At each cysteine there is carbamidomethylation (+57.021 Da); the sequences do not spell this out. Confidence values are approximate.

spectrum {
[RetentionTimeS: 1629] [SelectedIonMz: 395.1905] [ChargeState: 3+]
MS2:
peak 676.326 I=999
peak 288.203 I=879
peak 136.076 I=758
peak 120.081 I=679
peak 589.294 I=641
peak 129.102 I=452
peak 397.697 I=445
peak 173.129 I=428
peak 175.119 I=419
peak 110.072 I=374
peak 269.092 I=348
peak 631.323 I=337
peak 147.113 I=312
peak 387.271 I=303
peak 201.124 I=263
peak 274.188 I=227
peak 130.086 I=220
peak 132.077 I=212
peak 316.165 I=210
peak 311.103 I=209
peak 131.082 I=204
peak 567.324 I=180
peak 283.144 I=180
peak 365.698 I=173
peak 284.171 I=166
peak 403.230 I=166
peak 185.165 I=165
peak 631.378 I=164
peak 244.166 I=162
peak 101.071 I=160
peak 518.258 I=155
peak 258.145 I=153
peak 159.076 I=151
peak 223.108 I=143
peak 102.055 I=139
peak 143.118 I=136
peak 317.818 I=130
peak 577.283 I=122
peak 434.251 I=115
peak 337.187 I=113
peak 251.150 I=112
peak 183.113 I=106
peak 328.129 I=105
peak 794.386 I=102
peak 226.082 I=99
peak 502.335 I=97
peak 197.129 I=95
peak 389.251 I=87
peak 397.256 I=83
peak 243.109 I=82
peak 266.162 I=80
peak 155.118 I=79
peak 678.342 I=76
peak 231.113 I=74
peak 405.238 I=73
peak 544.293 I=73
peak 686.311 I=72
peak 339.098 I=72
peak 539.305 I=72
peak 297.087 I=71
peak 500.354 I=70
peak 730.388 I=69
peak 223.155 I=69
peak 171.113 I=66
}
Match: NQFYSM[Oxidation]LHK (0.99)
Mass error: +0.4 ppm
Bonds covered: 7 of 8
Source protein: Calcium homeostasis modulator protein 6 (Calhm6, Q8C9E8)
Organism: Mus musculus
Measured neutral mass: 1182.550 Da
Order taken from the database: N1-Q2
Peak identities: 101.07: imm(Q), 110.07: imm(H), 120.08: imm(F), 129.10: y1-H2O, 130.09: y1-NH3, 136.08: imm(Y), 147.11: y1, 226.08: b2-NH3, 243.11: b2, 266.16: y2-H2O, 284.17: y2, 316.17: y5(2+), 365.70: y6-CH4SO(2+), 397.26: y3, 397.70: y6(2+), 544.29: y4, 567.32: y5-CH4SO, 631.32: y5, 730.39: y6-CH4SO, 794.39: y6

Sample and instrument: The sample derives from Mus musculus. Conditions of this sample: strain: T. gondii ME49 expressing GFP and luciferase; material: bone marrow-derived dendritic cells; treatment: Toxoplasma gondii infection; time: 2 h post-infection. The protease here was trypsin. Fragmentation by HCD; spectra measured on Q Exactive HF.